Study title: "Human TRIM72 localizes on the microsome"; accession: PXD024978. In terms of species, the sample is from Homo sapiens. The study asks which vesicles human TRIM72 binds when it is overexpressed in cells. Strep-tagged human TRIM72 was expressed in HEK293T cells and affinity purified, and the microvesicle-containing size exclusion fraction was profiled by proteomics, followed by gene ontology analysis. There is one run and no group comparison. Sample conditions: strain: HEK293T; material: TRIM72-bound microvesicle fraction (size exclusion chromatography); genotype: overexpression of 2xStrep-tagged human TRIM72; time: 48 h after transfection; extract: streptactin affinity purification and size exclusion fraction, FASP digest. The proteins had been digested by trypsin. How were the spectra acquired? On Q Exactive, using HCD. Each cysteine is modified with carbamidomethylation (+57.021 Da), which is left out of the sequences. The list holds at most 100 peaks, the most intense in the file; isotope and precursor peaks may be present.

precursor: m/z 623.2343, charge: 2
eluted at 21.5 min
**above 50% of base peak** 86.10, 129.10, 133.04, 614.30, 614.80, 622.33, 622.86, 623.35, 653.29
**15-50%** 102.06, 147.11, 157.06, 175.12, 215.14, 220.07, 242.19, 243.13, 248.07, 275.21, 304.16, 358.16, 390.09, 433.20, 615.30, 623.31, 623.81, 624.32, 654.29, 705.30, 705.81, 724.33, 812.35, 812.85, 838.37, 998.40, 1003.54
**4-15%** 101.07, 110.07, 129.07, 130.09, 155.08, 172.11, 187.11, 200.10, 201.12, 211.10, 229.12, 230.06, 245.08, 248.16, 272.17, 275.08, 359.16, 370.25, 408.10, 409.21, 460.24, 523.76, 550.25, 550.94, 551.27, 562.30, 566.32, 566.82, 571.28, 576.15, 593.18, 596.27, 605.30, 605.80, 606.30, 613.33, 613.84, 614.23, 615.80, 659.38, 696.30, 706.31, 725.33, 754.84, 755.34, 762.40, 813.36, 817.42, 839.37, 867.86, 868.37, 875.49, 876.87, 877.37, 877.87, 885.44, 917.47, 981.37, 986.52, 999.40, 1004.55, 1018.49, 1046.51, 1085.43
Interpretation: CSCNAGYEER
Conf.: 0.99
Modified residues: only the fixed ones; Calculated monoisotopic mass: 1244.4550 Da; Precursor error: -0.8 ppm; Matched intensity: 29%; Backbone bonds with an ion: 9 of 9; Observed mass: 1244.454 Da
What each peak is: 102.06 = imm(E); 133.04 = a1; 175.12 = y1; 220.07 = a2; 230.06 = b2-H2O; 248.07 = b2; 304.16 = y2; 390.09 = b3-H2O; 408.10 = b3; 433.20 = y3; 576.15 = b5-NH3; 593.18 = b5; 596.27 = y4; 614.23 = p-H2O++; 653.29 = y5; 654.29 = y5 isotope; 724.33 = y6; 725.33 = y6 isotope; 838.37 = y7; 839.37 = y7 isotope; 981.37 = y8-NH3; 998.40 = y8; 999.40 = y8 isotope; 1085.43 = y9